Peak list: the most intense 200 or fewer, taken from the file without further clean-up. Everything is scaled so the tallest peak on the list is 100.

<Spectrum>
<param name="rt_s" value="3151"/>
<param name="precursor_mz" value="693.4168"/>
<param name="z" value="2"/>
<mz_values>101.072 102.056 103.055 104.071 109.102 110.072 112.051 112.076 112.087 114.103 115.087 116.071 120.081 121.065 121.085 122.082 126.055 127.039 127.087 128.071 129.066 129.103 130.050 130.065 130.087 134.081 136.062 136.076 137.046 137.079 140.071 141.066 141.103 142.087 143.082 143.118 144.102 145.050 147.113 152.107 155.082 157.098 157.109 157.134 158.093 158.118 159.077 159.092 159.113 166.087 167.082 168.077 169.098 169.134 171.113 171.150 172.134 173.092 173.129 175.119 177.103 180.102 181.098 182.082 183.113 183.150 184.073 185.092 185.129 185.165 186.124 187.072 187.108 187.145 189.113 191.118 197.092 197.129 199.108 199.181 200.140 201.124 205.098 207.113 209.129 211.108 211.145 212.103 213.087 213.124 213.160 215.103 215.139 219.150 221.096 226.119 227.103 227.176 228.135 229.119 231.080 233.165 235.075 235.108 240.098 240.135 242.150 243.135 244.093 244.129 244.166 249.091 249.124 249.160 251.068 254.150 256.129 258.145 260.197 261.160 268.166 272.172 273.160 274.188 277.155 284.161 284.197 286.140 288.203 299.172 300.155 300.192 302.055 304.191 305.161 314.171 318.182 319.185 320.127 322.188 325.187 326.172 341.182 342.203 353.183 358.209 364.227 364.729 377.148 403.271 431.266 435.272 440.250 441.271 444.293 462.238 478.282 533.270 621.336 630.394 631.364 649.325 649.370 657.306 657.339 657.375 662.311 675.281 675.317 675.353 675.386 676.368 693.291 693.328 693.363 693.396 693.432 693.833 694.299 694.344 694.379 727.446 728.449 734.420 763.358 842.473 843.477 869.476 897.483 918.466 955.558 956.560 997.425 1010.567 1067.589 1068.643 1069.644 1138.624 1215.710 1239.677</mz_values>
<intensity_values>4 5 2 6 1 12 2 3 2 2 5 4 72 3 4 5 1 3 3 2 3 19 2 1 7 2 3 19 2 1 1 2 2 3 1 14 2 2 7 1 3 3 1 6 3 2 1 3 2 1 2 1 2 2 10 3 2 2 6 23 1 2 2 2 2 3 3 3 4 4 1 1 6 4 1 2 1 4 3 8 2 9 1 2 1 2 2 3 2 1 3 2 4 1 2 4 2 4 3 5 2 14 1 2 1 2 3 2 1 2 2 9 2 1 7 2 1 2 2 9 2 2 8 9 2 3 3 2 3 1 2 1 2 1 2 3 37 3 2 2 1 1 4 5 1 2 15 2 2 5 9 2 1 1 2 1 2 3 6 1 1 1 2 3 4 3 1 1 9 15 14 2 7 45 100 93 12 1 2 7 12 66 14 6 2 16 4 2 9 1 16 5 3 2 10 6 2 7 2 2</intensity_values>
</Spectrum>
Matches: {"GLFIIDPK[+58.0055]GVIR": "75%"}
Peak assignments:
y1 +R	175.119
y2 +I	288.203
y4 +GV	444.293
y5 +K[+58.0055]	630.394
y6 +P	727.446
y6²⁺	364.227
y7 +D	842.473
y8 +I	955.558
y8²⁺	478.282
y9 +I	1068.643
y10 +F	1215.710
b2 +GL	171.113
b3 +F	318.182
b4 +I	431.266
y1-H2O	157.109
y1-NH3	158.093
a2	143.118
a4	403.271
GV-CO internal	129.103
GV internal	157.098
DP-CO internal	185.092
VI-CO internal	185.165
II-CO internal	199.181
ID-CO internal	201.124
DP internal	213.087
VI internal	213.160
II internal	227.176
ID internal	229.119
LF-CO internal	233.165
K[+58.0055]G internal	244.129
LF internal	261.160
PK[+58.0055] internal	284.161
IDP internal	326.172
PK[+58.0055]G internal	341.182
IID internal	342.203
PK[+58.0055]GV internal	440.250
immonium R-NH3	112.087
immonium F	120.081
immonium F iso1	121.085
b3 iso1	319.185
y6²⁺ iso1	364.729
y6 iso1	728.449
y7 iso1	843.477
y8 iso1	956.560
y9 iso1	1069.644

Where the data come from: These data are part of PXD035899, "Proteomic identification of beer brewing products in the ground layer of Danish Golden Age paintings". Recorded for this sample: material: painting ground layer (canvas). Peptides were produced with trypsin as the protease. Setup: Q Exactive HF, HCD.